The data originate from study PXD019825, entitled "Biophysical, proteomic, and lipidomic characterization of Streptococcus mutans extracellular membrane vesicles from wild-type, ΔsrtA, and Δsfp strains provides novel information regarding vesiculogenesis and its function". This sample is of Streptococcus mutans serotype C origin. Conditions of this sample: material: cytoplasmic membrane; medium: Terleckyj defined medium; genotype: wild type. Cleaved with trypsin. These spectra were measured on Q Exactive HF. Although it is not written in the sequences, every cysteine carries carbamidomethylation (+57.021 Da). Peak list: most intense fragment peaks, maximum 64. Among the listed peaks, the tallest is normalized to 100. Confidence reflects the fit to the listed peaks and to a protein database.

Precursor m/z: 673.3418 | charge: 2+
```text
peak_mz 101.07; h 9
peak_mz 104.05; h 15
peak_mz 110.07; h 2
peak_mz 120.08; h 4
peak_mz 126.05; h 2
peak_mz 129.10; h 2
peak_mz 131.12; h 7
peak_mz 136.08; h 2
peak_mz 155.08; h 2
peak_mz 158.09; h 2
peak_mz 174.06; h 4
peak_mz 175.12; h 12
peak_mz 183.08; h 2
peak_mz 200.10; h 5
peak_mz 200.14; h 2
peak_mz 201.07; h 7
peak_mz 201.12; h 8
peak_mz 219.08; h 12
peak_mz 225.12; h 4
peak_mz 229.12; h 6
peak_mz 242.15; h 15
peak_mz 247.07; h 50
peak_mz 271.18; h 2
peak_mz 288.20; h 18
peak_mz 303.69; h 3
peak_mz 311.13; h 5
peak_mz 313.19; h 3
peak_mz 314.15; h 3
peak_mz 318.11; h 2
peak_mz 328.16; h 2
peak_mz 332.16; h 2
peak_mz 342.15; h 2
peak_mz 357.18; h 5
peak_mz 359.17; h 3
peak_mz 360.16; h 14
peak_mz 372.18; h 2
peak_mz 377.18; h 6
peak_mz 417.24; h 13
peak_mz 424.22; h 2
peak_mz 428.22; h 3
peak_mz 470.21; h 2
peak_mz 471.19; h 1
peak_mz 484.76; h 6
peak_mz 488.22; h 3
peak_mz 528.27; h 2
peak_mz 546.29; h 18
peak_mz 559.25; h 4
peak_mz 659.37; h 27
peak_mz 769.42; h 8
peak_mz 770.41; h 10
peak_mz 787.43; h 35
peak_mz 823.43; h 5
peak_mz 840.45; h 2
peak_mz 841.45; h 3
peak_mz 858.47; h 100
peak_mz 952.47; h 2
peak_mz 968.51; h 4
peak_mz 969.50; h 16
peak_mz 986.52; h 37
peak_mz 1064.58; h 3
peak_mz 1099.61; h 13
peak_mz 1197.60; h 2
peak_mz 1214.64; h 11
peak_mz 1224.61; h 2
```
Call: MDLQAQLEELR - very high
PTMs: none | Elemental formula: C56H96N16O20S | Precursor mass error: -1.3 ppm | Explained intensity: 87% | Backbone bonds with an ion: 10 of 10 | From protein: Phenylalanine--tRNA ligase alpha subunit (pheS, Q8CWX1) | Location: 1-11 | Organism: Streptococcus mutans | Order not fixed by the main ion series: none
Assignments:
```text
peak_mz 101.07; h 9; assignment imm(Q)
peak_mz 104.05; h 15; assignment imm(M)
peak_mz 110.07; h 2; assignment unassigned
peak_mz 120.08; h 4; assignment unassigned
peak_mz 126.05; h 2; assignment unassigned
peak_mz 129.10; h 2; assignment unassigned
peak_mz 131.12; h 7; assignment unassigned
peak_mz 136.08; h 2; assignment unassigned
peak_mz 155.08; h 2; assignment unassigned
peak_mz 158.09; h 2; assignment y(1)-17
peak_mz 174.06; h 4; assignment unassigned
peak_mz 175.12; h 12; assignment y(1)
peak_mz 183.08; h 2; assignment unassigned
peak_mz 200.10; h 5; assignment internal-QA
peak_mz 200.14; h 2; assignment unassigned
peak_mz 201.07; h 7; assignment unassigned
peak_mz 201.12; h 8; assignment internal-DL-28
peak_mz 219.08; h 12; assignment a(2)
peak_mz 225.12; h 4; assignment unassigned
peak_mz 229.12; h 6; assignment internal-DL
peak_mz 242.15; h 15; assignment internal-LQ
peak_mz 247.07; h 50; assignment b(2)
peak_mz 271.18; h 2; assignment y(2)-17
peak_mz 288.20; h 18; assignment y(2)
peak_mz 303.69; h 3; assignment unassigned
peak_mz 311.13; h 5; assignment unassigned
peak_mz 313.19; h 3; assignment internal-LQA
peak_mz 314.15; h 3; assignment unassigned
peak_mz 318.11; h 2; assignment unassigned
peak_mz 328.16; h 2; assignment internal-QAQ
peak_mz 332.16; h 2; assignment a(3)
peak_mz 342.15; h 2; assignment b(3)-18
peak_mz 357.18; h 5; assignment internal-DLQ
peak_mz 359.17; h 3; assignment unassigned
peak_mz 360.16; h 14; assignment b(3)
peak_mz 372.18; h 2; assignment internal-LEE
peak_mz 377.18; h 6; assignment unassigned
peak_mz 417.24; h 13; assignment y(3)
peak_mz 424.22; h 2; assignment unassigned
peak_mz 428.22; h 3; assignment internal-DLQA
peak_mz 470.21; h 2; assignment b(4)-18
peak_mz 471.19; h 1; assignment b(4)-17
peak_mz 484.76; h 6; assignment y(8)-18^2
peak_mz 488.22; h 3; assignment b(4)
peak_mz 528.27; h 2; assignment y(4)-18
peak_mz 546.29; h 18; assignment y(4)
peak_mz 559.25; h 4; assignment b(5)
peak_mz 659.37; h 27; assignment y(5)
peak_mz 769.42; h 8; assignment y(6)-18
peak_mz 770.41; h 10; assignment y(6)-17
peak_mz 787.43; h 35; assignment y(6)
peak_mz 823.43; h 5; assignment unassigned
peak_mz 840.45; h 2; assignment y(7)-18
peak_mz 841.45; h 3; assignment y(7)-17
peak_mz 858.47; h 100; assignment y(7)
peak_mz 952.47; h 2; assignment unassigned
peak_mz 968.51; h 4; assignment y(8)-18
peak_mz 969.50; h 16; assignment y(8)-17
peak_mz 986.52; h 37; assignment y(8)
peak_mz 1064.58; h 3; assignment unassigned
peak_mz 1099.61; h 13; assignment y(9)
peak_mz 1197.60; h 2; assignment y(10)-17
peak_mz 1214.64; h 11; assignment y(10)
peak_mz 1224.61; h 2; assignment unassigned
```